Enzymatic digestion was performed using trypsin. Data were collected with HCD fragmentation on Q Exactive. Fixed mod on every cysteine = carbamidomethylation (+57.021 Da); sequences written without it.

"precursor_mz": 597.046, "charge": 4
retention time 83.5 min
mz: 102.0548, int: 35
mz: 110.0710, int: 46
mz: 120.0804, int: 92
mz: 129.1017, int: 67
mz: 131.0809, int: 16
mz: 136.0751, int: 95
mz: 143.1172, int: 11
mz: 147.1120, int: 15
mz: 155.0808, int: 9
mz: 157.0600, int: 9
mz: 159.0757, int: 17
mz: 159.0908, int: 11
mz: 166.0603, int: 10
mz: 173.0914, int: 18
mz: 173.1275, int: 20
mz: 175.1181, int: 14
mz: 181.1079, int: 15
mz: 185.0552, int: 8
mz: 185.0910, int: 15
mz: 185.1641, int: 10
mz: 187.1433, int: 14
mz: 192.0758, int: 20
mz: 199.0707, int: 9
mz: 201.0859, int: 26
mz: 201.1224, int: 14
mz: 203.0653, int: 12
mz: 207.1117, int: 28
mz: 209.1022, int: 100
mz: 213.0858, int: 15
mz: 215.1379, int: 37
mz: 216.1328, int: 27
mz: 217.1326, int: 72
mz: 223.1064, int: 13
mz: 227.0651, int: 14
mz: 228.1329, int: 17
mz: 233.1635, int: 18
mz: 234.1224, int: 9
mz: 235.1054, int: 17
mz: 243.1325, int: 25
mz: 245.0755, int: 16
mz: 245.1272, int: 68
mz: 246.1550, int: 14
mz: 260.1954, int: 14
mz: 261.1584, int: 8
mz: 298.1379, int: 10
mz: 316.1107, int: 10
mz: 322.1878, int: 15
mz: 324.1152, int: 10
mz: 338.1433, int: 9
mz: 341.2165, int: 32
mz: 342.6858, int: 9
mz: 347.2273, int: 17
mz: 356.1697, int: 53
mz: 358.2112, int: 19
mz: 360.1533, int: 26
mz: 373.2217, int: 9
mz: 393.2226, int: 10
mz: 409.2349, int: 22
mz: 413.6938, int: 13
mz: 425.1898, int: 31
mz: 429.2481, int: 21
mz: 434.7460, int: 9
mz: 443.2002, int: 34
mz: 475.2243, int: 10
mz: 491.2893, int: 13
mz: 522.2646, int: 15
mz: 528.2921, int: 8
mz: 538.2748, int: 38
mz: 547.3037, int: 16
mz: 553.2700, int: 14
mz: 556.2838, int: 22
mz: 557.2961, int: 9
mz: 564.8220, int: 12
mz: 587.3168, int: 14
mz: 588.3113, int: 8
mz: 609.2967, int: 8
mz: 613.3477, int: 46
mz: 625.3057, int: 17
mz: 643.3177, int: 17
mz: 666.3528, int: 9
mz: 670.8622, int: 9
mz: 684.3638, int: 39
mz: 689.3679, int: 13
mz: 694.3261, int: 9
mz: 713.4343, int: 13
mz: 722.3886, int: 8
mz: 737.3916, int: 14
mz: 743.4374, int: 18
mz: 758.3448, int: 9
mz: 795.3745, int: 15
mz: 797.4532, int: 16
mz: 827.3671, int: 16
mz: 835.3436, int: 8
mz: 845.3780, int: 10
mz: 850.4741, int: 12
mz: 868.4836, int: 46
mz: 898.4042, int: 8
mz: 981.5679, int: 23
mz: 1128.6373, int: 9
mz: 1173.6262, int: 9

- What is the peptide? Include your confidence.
  AHFSISN[+0.9840]SAEDPFIAIHAESKL
Confidence: 99%

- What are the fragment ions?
  immonium E 102.05; immonium H 110.07; immonium F 120.08; a2 181.11; b2 209.10; y2 260.20; internal AED 316.11; internal AIH 322.19; internal HAE 338.14; y6++ 342.69; y3 347.23; b3 356.17; internal PFI 358.21; internal DPF 360.15; internal AIHA 393.22; y11+++ 409.23; b4-H2O 425.19; internal PFIA 429.25; y8++ 434.75; b4 443.20; y9++ 491.29; a5 528.29; b5-H2O 538.27; y5 547.30; b5 556.28; y10++ 564.82; y11++ 613.35; b6-H2O 625.31; b6 643.32; y6-H2O 666.35; y12++ 670.86; y6 684.36; b7 758.34; y7 797.45; b8-H2O 827.37; b8 845.38; y8-H2O 850.47; y8 868.48; b9-H2O 898.40; y9 981.57; y10 1128.64

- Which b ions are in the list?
  b2, b3, b4, b5, b6, b7 and b8.

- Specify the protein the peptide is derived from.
  Pancreatic alpha-amylase (AMY2A, P04746, Homo sapiens), residues 490 to 511 (shared; other genes: 2).